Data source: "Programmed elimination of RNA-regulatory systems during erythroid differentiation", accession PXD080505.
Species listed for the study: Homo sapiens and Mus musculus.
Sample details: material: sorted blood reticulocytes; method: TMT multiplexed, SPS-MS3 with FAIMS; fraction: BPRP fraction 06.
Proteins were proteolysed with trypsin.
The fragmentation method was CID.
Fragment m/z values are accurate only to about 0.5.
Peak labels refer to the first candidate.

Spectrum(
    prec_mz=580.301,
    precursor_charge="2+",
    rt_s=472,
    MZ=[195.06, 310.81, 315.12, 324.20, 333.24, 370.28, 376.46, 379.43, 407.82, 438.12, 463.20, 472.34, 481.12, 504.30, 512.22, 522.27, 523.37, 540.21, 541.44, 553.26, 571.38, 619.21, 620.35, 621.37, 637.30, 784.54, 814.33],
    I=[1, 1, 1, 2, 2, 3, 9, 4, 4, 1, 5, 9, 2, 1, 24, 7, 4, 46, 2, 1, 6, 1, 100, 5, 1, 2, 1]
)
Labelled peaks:
- 620.35: y3
- 540.21: b5
- 512.22: a5
- 472.34: y6 2+
- 376.46: y1
- 522.27: b5-H2O
- 571.38: precursor-H2O 2+
- 621.37: y3 isotope
- 463.20: y6-H2O 2+
- 407.82: y5 2+
- 379.43: y4 2+
- 784.54: b7
- 637.30: b6
Interpretation: SEEGHPFK[TMT6plex]
Reliability: 99%
Matched intensity: 90%; Cleavages seen: 6 of 7; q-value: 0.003; Measured neutral mass: 1158.587 Da; Residues the ladder does not order: S1-E2